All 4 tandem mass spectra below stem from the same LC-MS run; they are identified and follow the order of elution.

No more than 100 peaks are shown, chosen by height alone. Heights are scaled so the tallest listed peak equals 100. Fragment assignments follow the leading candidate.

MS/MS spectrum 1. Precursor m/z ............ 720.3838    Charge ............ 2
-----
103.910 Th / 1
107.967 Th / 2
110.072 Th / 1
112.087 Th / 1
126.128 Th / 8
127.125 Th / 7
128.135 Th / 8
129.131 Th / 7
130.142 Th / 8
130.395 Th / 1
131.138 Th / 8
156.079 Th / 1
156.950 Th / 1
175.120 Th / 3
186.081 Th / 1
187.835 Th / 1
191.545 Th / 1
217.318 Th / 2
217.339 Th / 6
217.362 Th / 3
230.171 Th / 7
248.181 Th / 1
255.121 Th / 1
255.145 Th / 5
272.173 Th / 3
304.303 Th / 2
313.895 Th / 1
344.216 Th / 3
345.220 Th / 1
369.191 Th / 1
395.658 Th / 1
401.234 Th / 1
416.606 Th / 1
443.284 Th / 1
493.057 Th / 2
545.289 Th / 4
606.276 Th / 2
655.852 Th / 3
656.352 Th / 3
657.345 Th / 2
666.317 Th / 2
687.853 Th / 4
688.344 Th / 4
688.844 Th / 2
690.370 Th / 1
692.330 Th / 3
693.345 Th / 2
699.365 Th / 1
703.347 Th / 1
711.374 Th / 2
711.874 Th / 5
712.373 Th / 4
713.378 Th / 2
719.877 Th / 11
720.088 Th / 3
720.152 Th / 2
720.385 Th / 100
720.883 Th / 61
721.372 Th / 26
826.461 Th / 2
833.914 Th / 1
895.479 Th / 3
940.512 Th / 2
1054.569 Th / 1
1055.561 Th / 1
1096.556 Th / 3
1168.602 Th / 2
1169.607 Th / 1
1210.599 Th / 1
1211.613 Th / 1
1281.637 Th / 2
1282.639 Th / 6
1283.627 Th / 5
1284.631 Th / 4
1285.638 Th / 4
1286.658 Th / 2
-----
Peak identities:
- y1 +R, 175.120
- y2 +P, 272.173
- y8, 895.479
- y11 +GGS, 1096.556
- b1 +[TMT6plex]-N, 344.216
- b2 +G, 401.234
- b4 +GS, 545.289
- b7 +PAL, 826.461
- b8 +N, 940.512
- b10 +NN, 1168.602
- y2-NH3, 255.145
- y3-NH3, 369.191
- parent-H2O 2+, 711.374
- parent-NH3 2+, 711.874
- parent 2+, 720.385
- imm. R-NH3, 112.087
- intact tag, 230.171
- reporter, 126.128
- reporter, 127.125
- reporter, 128.135
- reporter, 129.131
- reporter, 130.142
- reporter, 131.138
- b1 isotope, 345.220
- parent-NH3 2+ isotope, 712.373
- parent 2+ isotope, 720.883
- b10 isotope, 1169.607
Top hit: [TMT6plex]-NGGSPALNNNPR
P(correct): 99%

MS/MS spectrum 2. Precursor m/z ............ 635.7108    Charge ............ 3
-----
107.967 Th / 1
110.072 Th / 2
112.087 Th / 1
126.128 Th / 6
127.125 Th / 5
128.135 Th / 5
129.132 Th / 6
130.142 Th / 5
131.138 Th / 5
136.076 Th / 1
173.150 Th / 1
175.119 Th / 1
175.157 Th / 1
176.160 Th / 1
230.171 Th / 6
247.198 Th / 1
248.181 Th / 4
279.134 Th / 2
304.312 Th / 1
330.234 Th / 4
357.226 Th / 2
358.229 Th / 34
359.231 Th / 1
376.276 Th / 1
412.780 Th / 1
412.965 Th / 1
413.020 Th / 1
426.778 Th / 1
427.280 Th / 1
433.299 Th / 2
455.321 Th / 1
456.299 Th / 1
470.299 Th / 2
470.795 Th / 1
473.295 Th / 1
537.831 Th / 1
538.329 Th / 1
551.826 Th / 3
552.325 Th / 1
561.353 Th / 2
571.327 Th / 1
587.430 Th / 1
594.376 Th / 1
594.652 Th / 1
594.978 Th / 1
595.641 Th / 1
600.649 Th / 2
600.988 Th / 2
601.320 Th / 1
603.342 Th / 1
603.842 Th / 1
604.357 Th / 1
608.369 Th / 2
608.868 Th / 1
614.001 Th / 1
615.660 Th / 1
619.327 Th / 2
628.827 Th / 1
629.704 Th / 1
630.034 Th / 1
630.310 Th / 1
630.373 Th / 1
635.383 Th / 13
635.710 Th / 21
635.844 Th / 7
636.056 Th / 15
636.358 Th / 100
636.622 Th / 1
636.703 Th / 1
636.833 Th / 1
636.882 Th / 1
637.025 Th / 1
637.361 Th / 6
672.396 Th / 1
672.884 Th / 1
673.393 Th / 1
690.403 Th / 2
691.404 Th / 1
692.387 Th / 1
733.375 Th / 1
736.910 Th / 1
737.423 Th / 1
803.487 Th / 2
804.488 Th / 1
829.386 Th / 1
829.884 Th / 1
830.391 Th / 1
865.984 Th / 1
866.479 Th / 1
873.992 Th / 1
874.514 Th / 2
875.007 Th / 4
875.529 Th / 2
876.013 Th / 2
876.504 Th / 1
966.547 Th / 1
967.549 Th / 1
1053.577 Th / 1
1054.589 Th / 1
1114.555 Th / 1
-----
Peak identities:
- y1 +K[TMT6plex], 376.276
- y2 +G, 433.299
- y3 +Q, 561.353
- y4 +E, 690.403
- y5 +I, 803.487
- y6 +Y, 966.547
- y7 +S, 1053.577
- b1 +[TMT6plex]-K[TMT6plex], 587.430
- b3 2+ +QH, 426.778
- b4 2+ +S, 470.299
- b5 2+ +Y, 551.826
- b6 2+ +I, 608.369
- b7 2+ +E, 672.884
- b8 2+ +Q, 736.910
- y4-H2O, 672.396
- parent-H2O 3+, 629.704
- parent-NH3 3+, 630.034
- parent 3+, 635.710
- imm. H, 110.072
- imm. Y, 136.076
- intact tag, 230.171
- reporter, 126.128
- reporter, 127.125
- reporter, 128.135
- reporter, 129.132
- reporter, 130.142
- reporter, 131.138
- b3 2+ isotope, 427.280
- b5 2+ isotope, 552.325
- b6 2+ isotope, 608.868
- parent-NH3 3+ isotope, 630.373
- y4 isotope, 691.404
- y5 isotope, 804.488
- y6 isotope, 967.549
- y7 isotope, 1054.589
Top hit: [TMT6plex]-K[TMT6plex]QHSYIEQGK[TMT6plex]
P(correct): 99%

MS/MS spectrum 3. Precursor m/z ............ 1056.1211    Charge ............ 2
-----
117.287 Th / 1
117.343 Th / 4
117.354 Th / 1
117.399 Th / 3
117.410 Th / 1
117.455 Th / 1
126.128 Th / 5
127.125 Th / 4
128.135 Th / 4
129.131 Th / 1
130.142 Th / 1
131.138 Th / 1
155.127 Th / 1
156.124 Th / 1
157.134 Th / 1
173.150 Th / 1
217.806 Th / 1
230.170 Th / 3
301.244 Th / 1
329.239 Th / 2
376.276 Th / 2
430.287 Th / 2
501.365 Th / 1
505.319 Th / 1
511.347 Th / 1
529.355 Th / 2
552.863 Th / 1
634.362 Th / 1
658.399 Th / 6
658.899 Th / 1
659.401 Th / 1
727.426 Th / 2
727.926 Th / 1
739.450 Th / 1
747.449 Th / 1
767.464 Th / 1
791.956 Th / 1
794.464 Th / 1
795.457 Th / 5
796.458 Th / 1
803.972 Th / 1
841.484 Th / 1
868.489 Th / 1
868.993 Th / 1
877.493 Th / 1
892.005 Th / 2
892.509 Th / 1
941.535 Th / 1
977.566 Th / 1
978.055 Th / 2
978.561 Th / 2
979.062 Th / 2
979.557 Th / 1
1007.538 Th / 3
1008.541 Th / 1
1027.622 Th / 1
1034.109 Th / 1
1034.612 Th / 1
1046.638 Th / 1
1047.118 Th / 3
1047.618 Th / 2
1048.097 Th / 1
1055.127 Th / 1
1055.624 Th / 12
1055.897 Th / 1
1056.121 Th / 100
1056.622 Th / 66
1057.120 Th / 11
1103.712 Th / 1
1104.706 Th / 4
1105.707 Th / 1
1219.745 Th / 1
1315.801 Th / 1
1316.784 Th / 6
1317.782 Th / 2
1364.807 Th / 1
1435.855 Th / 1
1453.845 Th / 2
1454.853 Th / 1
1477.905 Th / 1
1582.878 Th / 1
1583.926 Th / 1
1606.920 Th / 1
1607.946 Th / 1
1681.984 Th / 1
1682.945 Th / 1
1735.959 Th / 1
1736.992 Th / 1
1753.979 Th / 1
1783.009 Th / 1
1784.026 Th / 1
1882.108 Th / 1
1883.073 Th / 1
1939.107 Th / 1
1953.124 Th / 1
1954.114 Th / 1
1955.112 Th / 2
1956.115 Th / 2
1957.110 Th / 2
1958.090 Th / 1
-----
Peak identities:
- y1 +K[TMT6plex], 376.276
- y2 +E, 505.319
- y3 +E, 634.362
- y4 +L, 747.449
- y5 +K[TMT6plex], 1104.706
- y6 +D, 1219.745
- y7 +P, 1316.784
- y8 +H, 1453.845
- y8 2+, 727.426
- y9 +E, 1582.878
- y9 2+, 791.956
- y10 2+ +V, 841.484
- y11 +T, 1783.009
- y11 2+, 892.005
- b1 +[TMT6plex]-V, 329.239
- b2 +T, 430.287
- b3 +V, 529.355
- b4 +E, 658.399
- b5 +H, 795.457
- b7 +PD, 1007.538
- b8 +K[TMT6plex], 1364.807
- b9 2+ +L, 739.450
- b10 +E, 1606.920
- b10 2+, 803.972
- b11 +E, 1735.959
- b11 2+, 868.489
- y8-H2O, 1435.855
- b3-H2O, 511.347
- a1, 301.244
- a3, 501.365
- a5, 767.464
- parent-H2O 2+, 1047.118
- parent 2+, 1056.121
- intact tag, 230.170
- reporter, 126.128
- reporter, 127.125
- reporter, 128.135
- reporter, 129.131
- reporter, 130.142
- reporter, 131.138
- b4 isotope, 659.401
- y8 2+ isotope, 727.926
- b5 isotope, 796.458
- b11 2+ isotope, 868.993
- y11 2+ isotope, 892.509
- b7 isotope, 1008.541
- parent-H2O 2+ isotope, 1047.618
- parent 2+ isotope, 1056.622
- parent 2+ 2nd isotope, 1057.120
- y5 isotope, 1105.707
- y7 isotope, 1317.782
- y8 isotope, 1454.853
- y11 isotope, 1784.026
Top hit: [TMT6plex]-VTVEHPDK[TMT6plex]LEEK[TMT6plex]
P(correct): 99%

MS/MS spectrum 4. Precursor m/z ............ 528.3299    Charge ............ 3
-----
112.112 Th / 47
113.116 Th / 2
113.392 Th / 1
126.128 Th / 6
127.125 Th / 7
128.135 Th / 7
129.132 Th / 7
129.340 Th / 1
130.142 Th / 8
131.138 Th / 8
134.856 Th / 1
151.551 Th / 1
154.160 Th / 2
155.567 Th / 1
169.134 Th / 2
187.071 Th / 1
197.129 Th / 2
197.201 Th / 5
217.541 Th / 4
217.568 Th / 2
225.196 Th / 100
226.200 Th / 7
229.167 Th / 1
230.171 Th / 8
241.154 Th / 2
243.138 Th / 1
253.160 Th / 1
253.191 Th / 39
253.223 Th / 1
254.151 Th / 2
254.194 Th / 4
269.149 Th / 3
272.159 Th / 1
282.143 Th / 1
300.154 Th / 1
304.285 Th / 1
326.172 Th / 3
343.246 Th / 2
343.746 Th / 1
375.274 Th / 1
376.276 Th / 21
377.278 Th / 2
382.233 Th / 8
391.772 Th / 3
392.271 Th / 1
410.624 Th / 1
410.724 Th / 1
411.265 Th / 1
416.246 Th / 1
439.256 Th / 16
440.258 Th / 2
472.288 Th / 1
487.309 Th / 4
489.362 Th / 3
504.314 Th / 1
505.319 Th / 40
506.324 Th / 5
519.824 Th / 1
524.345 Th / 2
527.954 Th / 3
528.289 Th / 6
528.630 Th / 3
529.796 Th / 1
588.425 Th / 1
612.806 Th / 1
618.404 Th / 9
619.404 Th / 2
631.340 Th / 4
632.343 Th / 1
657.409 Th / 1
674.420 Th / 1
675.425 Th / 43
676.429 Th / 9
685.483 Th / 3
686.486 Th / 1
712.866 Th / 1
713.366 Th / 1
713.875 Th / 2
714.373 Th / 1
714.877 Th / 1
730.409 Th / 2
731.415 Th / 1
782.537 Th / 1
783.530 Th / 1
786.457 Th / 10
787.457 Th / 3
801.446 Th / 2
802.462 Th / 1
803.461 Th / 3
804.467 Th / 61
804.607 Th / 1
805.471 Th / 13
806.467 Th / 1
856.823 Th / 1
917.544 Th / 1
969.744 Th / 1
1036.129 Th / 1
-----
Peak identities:
- y1 +K[TMT6plex], 376.276
- y2 +L, 489.362
- y3 +V, 588.425
- y4 +P, 685.483
- y4 2+, 343.246
- y5 +P, 782.537
- y5 2+, 391.772
- b1 +[TMT6plex]-W, 416.246
- b3 +SQ, 631.340
- b4 +V, 730.409
- b5 +A, 801.446
- intact tag, 230.171
- reporter, 126.128
- reporter, 127.125
- reporter, 128.135
- reporter, 129.132
- reporter, 130.142
- reporter, 131.138
- y4 2+ isotope, 343.746
- y1 isotope, 377.278
- y5 2+ isotope, 392.271
- b3 isotope, 632.343
- y4 isotope, 686.486
- b4 isotope, 731.415
Top hit: [TMT6plex]-WSQVAPPVLK[TMT6plex]
P(correct): 90%

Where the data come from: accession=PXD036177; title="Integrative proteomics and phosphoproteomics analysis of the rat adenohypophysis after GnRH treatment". This one is from Rattus norvegicus. Experimental condition: material: adenohypophysis; multiplexed conditions: negative control and GnRH (gonadorelin) treated. Enzyme: trypsin. Instrument and fragmentation method: Q Exactive HF, HCD.